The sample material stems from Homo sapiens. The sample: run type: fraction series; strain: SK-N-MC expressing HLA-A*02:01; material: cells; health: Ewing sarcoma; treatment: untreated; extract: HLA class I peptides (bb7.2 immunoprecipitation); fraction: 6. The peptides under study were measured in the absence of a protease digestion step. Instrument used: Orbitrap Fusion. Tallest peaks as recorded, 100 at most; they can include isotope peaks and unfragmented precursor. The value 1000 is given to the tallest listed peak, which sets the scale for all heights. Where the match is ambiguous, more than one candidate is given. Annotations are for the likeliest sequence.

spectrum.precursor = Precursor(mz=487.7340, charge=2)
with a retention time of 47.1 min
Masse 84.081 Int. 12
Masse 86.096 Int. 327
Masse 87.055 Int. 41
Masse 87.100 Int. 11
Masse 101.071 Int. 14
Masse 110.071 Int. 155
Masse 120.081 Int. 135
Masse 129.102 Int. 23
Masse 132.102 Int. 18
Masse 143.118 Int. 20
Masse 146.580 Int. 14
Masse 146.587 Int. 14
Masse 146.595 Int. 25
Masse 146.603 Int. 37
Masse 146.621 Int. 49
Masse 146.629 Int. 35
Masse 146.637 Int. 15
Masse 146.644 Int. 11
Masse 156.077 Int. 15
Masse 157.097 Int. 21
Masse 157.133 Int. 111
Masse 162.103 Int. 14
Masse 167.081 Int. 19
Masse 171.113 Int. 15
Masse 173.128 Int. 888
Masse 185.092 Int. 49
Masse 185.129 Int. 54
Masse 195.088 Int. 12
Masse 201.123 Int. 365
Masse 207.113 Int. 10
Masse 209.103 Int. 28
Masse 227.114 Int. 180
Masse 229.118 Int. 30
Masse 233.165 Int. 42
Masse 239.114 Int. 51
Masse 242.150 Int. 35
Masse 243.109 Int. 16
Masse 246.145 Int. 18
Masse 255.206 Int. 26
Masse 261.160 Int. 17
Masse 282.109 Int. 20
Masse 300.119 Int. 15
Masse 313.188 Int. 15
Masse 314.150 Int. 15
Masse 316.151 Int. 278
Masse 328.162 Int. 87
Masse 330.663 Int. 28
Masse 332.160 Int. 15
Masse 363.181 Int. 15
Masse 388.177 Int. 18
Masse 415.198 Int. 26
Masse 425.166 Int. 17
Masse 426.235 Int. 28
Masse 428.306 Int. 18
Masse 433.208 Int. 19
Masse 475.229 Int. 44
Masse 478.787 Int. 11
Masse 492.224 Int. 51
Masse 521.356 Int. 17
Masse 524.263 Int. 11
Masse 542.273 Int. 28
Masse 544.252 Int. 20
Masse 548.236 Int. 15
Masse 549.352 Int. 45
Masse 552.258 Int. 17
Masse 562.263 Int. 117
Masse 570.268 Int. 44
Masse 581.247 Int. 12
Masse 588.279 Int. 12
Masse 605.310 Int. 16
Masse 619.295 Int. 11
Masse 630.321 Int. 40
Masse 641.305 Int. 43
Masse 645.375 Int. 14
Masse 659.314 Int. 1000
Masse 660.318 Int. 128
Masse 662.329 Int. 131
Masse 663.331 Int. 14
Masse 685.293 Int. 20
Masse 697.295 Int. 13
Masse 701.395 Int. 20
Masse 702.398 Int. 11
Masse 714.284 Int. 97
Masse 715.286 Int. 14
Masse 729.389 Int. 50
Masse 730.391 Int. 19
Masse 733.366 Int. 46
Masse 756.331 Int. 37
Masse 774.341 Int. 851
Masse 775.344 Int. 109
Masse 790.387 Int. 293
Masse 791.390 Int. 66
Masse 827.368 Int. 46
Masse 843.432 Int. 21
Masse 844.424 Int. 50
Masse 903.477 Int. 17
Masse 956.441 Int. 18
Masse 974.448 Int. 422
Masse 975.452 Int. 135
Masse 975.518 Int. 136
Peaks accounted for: immonium L/I at 86.10, immonium L/I 13C at 87.10, immonium H at 110.07, immonium F at 120.08, internal-PS-CO at 157.10, internal-PS-H2O at 167.08, a2 at 173.13, internal-PS at 185.09, b2 at 201.12, y2-H2O at 209.10, y2 at 227.11, internal-LD at 229.12, internal-TH at 239.11, internal-DPS-H2O at 282.11, internal-DPS at 300.12, internal-PSF-H2O at 314.15, b3 at 316.15, y3 at 328.16, internal-PSF at 332.16, internal-PSFT at 433.21, y4 at 475.23, y5-H2O at 544.25, y5 at 562.26, internal-PSFTH at 570.27, y6-H2O at 641.31, y6 at 659.31, y6 13C at 660.32, y7-H2O at 756.33, y7 at 774.34, y7 13C at 775.34
Putative IDs: {"SLDPSFTHA": 0.99}
Mods: none | Chemical formula: C43H63N11O15 | Theoretical neutral mass: 973.4505 Da | Matched intensity: 64% | Backbone bonds with an ion: 6 of 8 | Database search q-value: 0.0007 | Residues whose order the peaks leave open: S1-L2, H8-A9
Looks chimeric with: ALGAGIERMG, charge 2, m/z 487.76; its peaks: b2 at 185.13, b3 at 242.15, b4 at 313.19, y3 at 363.18, y4 at 492.22, y5 at 605.31, y6 at 662.33, y7 at 733.37, y8 at 790.39, y9 at 903.48